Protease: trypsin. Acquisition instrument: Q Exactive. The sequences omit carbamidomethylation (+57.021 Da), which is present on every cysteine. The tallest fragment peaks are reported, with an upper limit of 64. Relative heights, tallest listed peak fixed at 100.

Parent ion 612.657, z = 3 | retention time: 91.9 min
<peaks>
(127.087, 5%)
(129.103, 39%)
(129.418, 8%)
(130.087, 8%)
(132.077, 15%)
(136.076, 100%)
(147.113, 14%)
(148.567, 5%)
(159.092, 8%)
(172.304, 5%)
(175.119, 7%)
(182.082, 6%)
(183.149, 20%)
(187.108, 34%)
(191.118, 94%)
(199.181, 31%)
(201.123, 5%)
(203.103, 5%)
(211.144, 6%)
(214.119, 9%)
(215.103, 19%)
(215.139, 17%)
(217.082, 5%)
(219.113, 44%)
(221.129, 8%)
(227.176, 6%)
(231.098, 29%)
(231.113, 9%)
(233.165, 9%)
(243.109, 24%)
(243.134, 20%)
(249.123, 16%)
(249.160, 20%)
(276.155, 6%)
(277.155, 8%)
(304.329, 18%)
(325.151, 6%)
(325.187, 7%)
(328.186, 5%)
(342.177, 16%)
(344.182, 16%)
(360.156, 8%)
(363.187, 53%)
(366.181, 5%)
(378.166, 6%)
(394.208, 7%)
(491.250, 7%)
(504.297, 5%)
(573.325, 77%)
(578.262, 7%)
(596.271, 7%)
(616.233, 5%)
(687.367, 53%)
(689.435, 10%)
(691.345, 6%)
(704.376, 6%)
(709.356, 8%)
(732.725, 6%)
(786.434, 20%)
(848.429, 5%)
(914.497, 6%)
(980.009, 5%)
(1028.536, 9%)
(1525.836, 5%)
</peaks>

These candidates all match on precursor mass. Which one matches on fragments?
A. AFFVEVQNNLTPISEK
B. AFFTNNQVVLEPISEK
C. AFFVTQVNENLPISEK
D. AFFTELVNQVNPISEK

D, AFFTELVNQVNPISEK.

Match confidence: confident, 99%
Marked peaks:
  147.113 y1
  276.155 y2
  363.187 y3
  573.325 y5
  687.367 y6
  786.434 y7
  914.497 y8
  1028.536 y9
  219.113 b2
  366.181 b3
  596.271 b5
  709.356 b6
  129.103 y1-H2O
  130.087 y1-NH3
  578.262 b5-H2O
  691.345 b6-H2O
  191.118 a2
  183.149 int(PI-CO)
  201.123 int(IS)
  203.103 int(TE-CO)
  211.144 int(PI)
  214.119 int(VN)
  215.139 int(EL-CO)
  217.082 int(SE)
  221.129 int(FT-CO)
  231.098 int(TE)
  231.113 int(FT-H2O)
  243.109 int(NQ)
  243.134 int(EL)
  249.123 int(FT)
  325.187 int(NPI)
  342.177 int(VNQ)
  344.182 int(TEL)
  360.156 int(FTE-H2O)
  378.166 int(FTE)
  491.250 int(FTEL)